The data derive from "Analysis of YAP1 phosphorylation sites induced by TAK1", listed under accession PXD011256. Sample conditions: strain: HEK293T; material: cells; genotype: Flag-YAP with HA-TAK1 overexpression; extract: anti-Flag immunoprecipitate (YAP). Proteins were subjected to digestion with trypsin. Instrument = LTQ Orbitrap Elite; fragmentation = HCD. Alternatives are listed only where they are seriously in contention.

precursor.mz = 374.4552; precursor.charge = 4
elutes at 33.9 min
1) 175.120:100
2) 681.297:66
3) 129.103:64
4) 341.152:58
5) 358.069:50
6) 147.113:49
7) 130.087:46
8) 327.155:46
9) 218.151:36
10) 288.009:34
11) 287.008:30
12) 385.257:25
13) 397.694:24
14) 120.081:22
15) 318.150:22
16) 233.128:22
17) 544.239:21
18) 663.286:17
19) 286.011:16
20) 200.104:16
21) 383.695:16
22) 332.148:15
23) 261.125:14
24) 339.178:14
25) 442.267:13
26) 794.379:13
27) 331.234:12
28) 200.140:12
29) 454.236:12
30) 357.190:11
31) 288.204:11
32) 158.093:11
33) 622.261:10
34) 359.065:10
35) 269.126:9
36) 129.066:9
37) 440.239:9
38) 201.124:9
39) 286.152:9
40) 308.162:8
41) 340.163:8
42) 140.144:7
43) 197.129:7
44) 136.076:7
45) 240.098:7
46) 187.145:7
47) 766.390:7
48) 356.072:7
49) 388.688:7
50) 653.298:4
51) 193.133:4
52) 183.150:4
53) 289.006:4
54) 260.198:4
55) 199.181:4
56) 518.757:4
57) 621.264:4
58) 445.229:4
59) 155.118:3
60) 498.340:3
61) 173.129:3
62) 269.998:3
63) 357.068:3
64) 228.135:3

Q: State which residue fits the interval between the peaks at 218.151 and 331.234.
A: Subtraction gives 113.083, which matches the residue mass of leucine or isoleucine (L/I) (113.084).

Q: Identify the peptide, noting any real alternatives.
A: EREEHLLEQLAK (confidence 99%)

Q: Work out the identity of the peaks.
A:
- y1-H2O, 129.10
- y1-NH3, 130.09
- y1, 147.11
- y2-H2O, 200.14
- y2-NH3, 201.12
- y2, 218.15
- b2-NH3, 269.13
- b2, 286.15
- y3, 331.23
- b5-H2O++, 332.15
- b5++, 341.15
- b6-H2O++, 388.69
- b6++, 397.69
- y4-NH3, 442.27
- b7-H2O++, 445.23
- b7++, 454.24
- b8++, 518.76
- b4, 544.24
- a5, 653.30
- b5-H2O, 663.29
- b5, 681.30
- a6, 766.39
- b6, 794.38

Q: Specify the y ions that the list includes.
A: y1, y2 and y3.

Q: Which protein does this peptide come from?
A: Tripartite motif-containing protein 26 (TRIM26, Q12899), residues 201 to 212.